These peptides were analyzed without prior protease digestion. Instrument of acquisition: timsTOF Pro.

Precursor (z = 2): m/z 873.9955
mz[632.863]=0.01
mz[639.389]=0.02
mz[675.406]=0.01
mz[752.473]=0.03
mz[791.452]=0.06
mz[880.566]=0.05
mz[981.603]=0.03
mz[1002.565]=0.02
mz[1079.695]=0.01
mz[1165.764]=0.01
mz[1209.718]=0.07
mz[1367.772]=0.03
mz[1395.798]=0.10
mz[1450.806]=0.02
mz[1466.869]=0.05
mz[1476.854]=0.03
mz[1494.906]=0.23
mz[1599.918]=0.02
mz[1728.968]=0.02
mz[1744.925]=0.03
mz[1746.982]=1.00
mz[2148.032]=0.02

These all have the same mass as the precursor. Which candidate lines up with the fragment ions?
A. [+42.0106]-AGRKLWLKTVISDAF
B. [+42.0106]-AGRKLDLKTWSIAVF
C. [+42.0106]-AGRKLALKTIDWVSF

The peptide is [+42.0106]-AGRKLALKTIDWVSF (C).

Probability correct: 99%
Matched peaks: 639.389 b6; 752.473 b7; 880.566 b8; 981.603 b9; 1209.718 b11; 1395.798 b12; 791.452 b14++; 1476.854 b13-H2O; 1746.982 prec